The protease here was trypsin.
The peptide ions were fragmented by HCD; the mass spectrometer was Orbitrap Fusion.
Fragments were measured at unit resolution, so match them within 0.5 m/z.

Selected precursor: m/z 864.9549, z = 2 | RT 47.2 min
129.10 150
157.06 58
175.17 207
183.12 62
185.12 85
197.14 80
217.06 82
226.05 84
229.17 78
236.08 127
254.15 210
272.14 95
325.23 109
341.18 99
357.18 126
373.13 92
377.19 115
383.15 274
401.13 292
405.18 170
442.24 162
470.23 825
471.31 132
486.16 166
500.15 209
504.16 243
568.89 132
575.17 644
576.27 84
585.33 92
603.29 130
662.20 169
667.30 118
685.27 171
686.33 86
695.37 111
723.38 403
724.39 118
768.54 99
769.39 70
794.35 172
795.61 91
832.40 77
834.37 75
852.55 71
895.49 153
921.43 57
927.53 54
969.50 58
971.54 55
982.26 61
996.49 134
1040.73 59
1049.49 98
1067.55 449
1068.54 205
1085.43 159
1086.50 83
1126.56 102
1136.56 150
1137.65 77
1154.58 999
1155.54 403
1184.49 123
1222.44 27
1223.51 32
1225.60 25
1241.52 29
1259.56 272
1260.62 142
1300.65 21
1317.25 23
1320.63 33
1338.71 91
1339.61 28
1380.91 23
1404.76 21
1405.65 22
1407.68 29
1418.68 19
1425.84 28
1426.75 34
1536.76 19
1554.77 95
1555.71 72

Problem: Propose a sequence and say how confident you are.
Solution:
1) KVEIPGVATTASPSSEVG (prob. 0.99)

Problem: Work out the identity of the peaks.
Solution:
- 157.06: y2-H2O
- 175.17: y2
- 357.18: b3
- 373.13: y4-H2O
- 442.24: a4
- 470.23: b4
- 471.31: b4+i
- 575.17: y6
- 576.27: y6+i
- 662.20: y7
- 695.37: a7
- 723.38: b7
- 724.39: b7+i
- 794.35: b8
- 834.37: y9
- 895.49: b9
- 996.49: b10
- 1049.49: b11-H2O
- 1067.55: b11
- 1068.54: b11+i
- 1126.56: a12
- 1136.56: b12-H2O
- 1154.58: b12
- 1155.54: b12+i
- 1241.52: y14-H2O
- 1259.56: y14
- 1260.62: y14+i
- 1320.63: b14-H2O
- 1338.71: b14
- 1339.61: b14+i
- 1407.68: b15-H2O
- 1425.84: b15
- 1536.76: b16-H2O
- 1554.77: b16
- 1555.71: b16+i

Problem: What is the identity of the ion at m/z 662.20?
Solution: m/z 662.20 is identified as y7, representing the last 7 residues (SPSSEVG), charge 1+.

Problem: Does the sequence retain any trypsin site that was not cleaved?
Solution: 1 (after K1).

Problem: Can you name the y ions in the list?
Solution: y2, y6, y7, y9 and y14.

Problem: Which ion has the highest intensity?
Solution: The m/z 1154.58 peak is b12, meaning the first 12 residues (KVEIPGVATTAS), charge 1+.